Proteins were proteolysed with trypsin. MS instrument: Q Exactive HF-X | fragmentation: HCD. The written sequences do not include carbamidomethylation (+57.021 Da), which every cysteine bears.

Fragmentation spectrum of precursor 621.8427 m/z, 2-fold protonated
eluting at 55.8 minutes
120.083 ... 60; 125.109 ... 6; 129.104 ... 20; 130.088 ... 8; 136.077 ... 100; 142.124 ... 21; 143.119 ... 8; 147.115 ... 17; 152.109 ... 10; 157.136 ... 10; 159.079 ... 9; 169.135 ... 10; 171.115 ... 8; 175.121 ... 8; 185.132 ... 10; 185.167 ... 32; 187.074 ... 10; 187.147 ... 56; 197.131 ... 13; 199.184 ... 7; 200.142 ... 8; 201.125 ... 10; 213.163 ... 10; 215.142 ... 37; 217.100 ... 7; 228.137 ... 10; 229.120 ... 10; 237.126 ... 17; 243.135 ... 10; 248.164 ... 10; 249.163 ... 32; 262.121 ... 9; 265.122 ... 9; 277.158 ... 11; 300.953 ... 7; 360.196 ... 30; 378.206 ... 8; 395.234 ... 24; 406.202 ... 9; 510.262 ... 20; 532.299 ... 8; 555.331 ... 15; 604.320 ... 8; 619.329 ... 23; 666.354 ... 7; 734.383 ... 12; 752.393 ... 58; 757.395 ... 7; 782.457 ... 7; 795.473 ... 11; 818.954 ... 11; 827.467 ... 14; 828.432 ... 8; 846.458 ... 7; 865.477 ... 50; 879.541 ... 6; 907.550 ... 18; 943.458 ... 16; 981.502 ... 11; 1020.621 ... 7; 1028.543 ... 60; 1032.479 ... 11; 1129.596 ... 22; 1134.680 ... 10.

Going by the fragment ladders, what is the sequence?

The 2+ precursor at m/z 621.8427 corresponds to a neutral mass of 1241.671 Da.

The y series goes from the C-terminus, and its starting value is water plus a proton (19.018):
y1 147.115: +128.097 = K
y2 248.164: +101.049 = T
y3 395.234: +147.070 = F
y4 510.262: +115.028 = D
y6 752.393: +242.131 = possibly E + L/I, or K + N
y7 865.477: +113.084 = L/I
y8 1028.543: +163.066 = Y
y9 1129.596: +101.053 = T
From the last y ion to the intact peptide (MH+): 113.08 = L/I

Beginning at a proton (1.007), read the b ions from the N-terminus:
b2 215.142: +214.135 = possibly L/I + T
b3 378.206: +163.064 = Y

What the steps support is LTYL{242.131}DFTK; they leave the rest open. Any L could be I.

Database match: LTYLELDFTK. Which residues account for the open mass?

Gap 242.131 -> EL (242.127)
The peptide's calculated mass is 1241.654 Da.

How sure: 0.99
Interpreted peaks: 120.083: F immonium, 129.104: y1-H2O, 130.088: y1-NH3, 136.077: Y immonium, 147.115: y1, 187.147: a2, 197.131: b2-H2O, 201.125: internal LD-CO, 215.142: b2, 229.120: internal LD, 237.126: internal TY-CO, 243.135: internal LE, 248.164: y2, 249.163: internal YL-CO, 265.122: internal TY, 277.158: internal YL, 360.196: b3-H2O, 378.206: b3, 395.234: y3, 406.202: internal YLE, 510.262: y4, 734.383: y6-H2O, 752.393: y6, 865.477: y7, 1028.543: y8, 1129.596: y9